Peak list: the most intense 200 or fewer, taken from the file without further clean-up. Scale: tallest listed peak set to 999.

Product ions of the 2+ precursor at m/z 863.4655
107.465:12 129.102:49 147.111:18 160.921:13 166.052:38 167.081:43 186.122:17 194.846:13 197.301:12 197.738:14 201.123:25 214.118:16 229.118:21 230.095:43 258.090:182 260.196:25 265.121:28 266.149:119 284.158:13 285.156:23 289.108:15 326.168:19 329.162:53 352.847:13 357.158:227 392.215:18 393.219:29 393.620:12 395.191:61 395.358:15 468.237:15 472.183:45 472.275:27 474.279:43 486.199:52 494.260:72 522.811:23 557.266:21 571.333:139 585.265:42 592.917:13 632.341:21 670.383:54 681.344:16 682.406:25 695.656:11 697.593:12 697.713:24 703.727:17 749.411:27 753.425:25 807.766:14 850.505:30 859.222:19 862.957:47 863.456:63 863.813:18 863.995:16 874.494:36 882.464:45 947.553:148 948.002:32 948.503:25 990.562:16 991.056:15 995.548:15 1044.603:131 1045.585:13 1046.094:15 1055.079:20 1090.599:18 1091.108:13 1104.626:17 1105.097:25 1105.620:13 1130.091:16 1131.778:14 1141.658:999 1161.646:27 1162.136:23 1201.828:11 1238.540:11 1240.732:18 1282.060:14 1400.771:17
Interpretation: DLPC[+57.0215]VPPPPAPIPDLK (near certain, 99%)
PTMs: carbamidomethylation on C4
Formula: C80H128N18O22S
Monoisotopic mass: 1724.9171 Da
Error: -0.4 ppm
Bond coverage: 11 of 15
Protein: AP-1 complex subunit gamma-like 2 (AP1G2, O75843)
Protein positions: 656-671
Taxon: Homo sapiens
Peak annotations: 129.102 -> y1-H2O, 147.111 -> y1, 201.123 -> a2, 229.118 -> b2, 230.095 -> internal PC[+57.0215]-CO, 258.090 -> internal PC[+57.0215], 260.196 -> y2, 266.149 -> internal PPA, 326.168 -> b3, 357.158 -> internal PC[+57.0215]V, 472.275 -> y4, 474.279 -> y9 2+, 486.199 -> b4, 522.811 -> y10 2+, 571.333 -> y11 2+, 585.265 -> b5, 682.406 -> y6, 749.411 -> y14 2+, 850.505 -> y8, 947.553 -> y9, 1044.603 -> y10, 1141.658 -> y11, 1240.732 -> y12, 1400.771 -> y13

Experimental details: The sample originates from Homo sapiens. Ion dissociation was performed by HCD.